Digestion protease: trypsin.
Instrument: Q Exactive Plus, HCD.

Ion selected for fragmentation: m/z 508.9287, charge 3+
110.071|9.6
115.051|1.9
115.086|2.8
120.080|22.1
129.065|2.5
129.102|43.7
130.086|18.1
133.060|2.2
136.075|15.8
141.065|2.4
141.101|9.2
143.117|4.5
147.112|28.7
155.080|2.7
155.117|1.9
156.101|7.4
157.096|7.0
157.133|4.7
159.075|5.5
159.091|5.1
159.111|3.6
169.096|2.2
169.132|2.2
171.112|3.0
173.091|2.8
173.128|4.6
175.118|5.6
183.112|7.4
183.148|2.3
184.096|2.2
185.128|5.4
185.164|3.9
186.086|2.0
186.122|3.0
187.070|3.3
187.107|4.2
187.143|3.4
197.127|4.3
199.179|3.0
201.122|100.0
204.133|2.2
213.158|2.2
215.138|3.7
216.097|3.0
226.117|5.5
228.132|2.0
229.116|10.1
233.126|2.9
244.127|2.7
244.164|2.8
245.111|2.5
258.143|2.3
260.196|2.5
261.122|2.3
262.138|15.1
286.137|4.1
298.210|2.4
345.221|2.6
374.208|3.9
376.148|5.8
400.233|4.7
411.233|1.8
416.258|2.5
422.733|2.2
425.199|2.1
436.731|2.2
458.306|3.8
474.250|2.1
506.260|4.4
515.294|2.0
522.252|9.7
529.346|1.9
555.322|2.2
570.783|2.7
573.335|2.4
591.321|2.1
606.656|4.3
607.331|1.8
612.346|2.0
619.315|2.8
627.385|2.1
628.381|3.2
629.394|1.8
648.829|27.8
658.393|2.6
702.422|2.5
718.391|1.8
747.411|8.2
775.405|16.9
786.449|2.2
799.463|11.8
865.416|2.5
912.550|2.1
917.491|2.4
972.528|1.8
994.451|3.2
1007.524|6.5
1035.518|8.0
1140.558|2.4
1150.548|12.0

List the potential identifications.
  DIGVELRGYPYDK	very high

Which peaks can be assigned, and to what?
201.122,a2
129.102,y1-18
147.112,y1
648.829,y11^2
130.086,y1-17
136.075,imm Y
262.138,y2
229.116,b2
522.252,y4
376.148,PYD internal
506.260,y8^2
286.137,b3
570.783,y9^2
244.127,y2-18
245.111,y2-17
1140.558,y9
258.143,a3
425.199,y3

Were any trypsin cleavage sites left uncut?
1 in total, after R7.

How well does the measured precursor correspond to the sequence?
Referenced to the computed m/z of 508.9279, the error is +1.5 ppm.

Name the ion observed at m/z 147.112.
The signal at m/z 147.112 is annotated y1: the last residue (K), charge 1+.

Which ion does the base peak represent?
The peak at m/z 201.122 belongs to a2, i.e. the first 2 residues (DI), charge 1+, minus CO.